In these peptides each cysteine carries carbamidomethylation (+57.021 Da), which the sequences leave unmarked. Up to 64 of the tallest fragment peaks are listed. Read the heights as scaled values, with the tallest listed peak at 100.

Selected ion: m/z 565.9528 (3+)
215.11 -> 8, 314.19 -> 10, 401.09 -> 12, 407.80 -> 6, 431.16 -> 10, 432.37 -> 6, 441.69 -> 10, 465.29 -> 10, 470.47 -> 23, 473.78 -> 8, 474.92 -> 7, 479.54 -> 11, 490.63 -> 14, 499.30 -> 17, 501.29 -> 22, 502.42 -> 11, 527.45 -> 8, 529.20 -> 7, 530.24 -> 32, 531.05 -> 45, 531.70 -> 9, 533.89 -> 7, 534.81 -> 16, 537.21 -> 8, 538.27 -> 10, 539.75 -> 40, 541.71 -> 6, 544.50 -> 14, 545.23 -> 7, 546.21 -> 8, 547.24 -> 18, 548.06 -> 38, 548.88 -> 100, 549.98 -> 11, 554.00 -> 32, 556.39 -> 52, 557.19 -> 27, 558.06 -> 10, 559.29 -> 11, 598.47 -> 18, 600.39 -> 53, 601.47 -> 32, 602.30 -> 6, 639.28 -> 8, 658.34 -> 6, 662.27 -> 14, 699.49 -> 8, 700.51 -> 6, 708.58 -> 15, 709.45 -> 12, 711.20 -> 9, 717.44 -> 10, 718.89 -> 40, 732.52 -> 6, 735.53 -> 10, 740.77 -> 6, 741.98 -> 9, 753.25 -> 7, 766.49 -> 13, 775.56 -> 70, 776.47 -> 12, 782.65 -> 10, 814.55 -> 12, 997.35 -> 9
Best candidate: EHELEDEDVVQIIK
P(correct): 99%
Elemental formula: C73H118N18O28; Calculated monoisotopic mass: 1694.8363 Da; Precursor error: +0.2 ppm; Share of listed intensity explained: 43%; Backbone bonds with an ion: 9 of 13; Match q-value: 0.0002; Order not fixed by the main ion series: E1-E5
Annotated peaks: 407.80 is y7(2+) | 441.69 is b7(2+) | 499.30 is b8(2+) | 501.29 is y4 | 530.24 is y9(2+) | 539.75 is b9-H2O(2+) | 548.88 is b9(2+) | 598.47 is b10(2+) | 600.39 is y5 | 662.27 is b11(2+) | 699.49 is y6 | 718.89 is b12(2+) | 753.25 is b6 | 766.49 is b13-H2O(2+) | 775.56 is b13(2+) | 814.55 is y7 | 997.35 is b8

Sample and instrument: Digestion enzyme: trypsin. Method used for fragmentation: CID. Fragment m/z values are accurate only to about 0.5.